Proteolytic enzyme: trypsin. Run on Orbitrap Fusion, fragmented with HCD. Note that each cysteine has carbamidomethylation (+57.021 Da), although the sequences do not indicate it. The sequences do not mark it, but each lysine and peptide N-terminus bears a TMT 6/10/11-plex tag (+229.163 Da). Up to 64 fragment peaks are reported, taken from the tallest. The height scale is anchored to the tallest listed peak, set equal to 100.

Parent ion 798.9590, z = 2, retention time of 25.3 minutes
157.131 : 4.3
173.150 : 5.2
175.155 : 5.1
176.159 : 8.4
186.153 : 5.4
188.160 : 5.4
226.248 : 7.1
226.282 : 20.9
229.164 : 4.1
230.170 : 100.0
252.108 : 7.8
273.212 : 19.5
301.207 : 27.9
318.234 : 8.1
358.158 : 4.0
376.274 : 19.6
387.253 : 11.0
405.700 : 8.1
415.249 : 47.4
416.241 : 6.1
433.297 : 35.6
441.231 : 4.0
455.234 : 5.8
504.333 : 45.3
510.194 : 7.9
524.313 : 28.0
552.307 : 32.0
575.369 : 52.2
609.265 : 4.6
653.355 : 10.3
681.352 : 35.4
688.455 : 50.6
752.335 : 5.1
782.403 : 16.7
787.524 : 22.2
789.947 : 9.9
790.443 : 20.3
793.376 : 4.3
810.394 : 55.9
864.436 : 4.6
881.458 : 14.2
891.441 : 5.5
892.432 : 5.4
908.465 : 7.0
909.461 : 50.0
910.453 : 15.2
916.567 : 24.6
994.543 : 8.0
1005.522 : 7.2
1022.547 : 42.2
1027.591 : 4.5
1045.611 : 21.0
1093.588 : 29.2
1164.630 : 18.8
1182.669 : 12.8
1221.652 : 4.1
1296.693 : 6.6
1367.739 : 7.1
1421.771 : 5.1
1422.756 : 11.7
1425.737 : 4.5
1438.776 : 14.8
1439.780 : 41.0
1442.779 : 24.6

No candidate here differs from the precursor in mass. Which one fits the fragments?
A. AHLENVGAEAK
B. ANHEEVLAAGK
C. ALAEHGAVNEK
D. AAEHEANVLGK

B; ANHEEVLAAGK.

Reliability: very strong
Peak annotations: whole tag at 230.170; int. NH at 252.108; a1 at 273.212; b1 at 301.207; int. EEV at 358.158; y1 at 376.274; a2 at 387.253; b5++ at 405.700; b2 at 415.249; y2 at 433.297; b6++ at 455.234; y3 at 504.333; int. NHEE at 510.194; a3 at 524.313; b3 at 552.307; y4 at 575.369; a4 at 653.355; b4 at 681.352; y5 at 688.455; a5 at 782.403; y6 at 787.524; precursor-H2O++ at 789.947; precursor-NH3++ at 790.443; b5-NH3 at 793.376; b5 at 810.394; b6-NH3 at 892.432; b6 at 909.461; y7 at 916.567; b7-NH3 at 1005.522; b7 at 1022.547; y8-H2O at 1027.591; y8 at 1045.611; b8 at 1093.588; b9 at 1164.630; y9 at 1182.669; b10 at 1221.652